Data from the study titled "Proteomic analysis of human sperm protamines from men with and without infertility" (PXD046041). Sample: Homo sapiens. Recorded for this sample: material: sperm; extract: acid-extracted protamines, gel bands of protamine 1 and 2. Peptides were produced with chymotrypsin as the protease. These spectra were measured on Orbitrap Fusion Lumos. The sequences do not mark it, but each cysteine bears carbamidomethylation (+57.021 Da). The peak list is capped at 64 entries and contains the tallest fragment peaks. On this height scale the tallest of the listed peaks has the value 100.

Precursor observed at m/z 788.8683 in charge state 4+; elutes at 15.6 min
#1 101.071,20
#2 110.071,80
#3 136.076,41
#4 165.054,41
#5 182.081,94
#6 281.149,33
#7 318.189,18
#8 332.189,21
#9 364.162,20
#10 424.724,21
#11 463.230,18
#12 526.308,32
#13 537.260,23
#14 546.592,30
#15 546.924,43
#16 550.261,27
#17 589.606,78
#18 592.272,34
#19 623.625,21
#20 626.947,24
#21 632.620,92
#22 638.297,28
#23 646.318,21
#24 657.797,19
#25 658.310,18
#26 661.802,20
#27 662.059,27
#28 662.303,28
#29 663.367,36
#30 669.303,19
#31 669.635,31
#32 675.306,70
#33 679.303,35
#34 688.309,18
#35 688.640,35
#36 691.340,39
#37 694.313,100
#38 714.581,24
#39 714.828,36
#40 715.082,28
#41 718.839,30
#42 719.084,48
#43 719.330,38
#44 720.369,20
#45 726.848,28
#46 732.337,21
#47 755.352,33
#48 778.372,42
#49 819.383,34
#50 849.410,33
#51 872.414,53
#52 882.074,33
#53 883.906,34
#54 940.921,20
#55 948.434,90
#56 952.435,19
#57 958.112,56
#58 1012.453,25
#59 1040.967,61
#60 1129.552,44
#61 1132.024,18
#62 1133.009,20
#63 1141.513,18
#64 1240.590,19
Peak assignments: immonium Q (101.071) | immonium H (110.071) | immonium Y (136.076) | y1 (182.081) | y2 (281.149) | b5²⁺ (332.189) | int(PEH) (364.162) | b7²⁺ (424.724) | int(PEHV) (463.230) | b4 (526.308) | b14³⁺ (546.592) | b14³⁺ M+1 (546.924) | b15³⁺ (589.606) | int(PEHVE) (592.272) | b16³⁺ (632.620) | y5 (646.318) | b11²⁺ (658.310) | b5 (663.367) | b17³⁺ (675.306) | int(PEHVEV) (691.340) | b18³⁺ (694.313) | b12²⁺ (726.848) | b13²⁺ (755.352) | b14²⁺ (819.383) | y7 (872.414) | b23³⁺ (882.074) | b15²⁺ (883.906) | b16²⁺ (948.434) | b25³⁺ (958.112) | b17²⁺ (1012.453) | b18²⁺ (1040.967) | y10 (1129.552) | b20-H2O²⁺ (1132.024) | y11-NH3 (1240.590)
Best hit: RQQLHGQEQGH[Oxidation]HGQEEQGLSPEHVEVY (confidence 0.55) or RQQLHGQEQGHH[Oxidation]GQEEQGLSPEHVEVY (confidence 0.15) or another sequence or form (confidence 0.30)
Observed mass: 3151.444 Da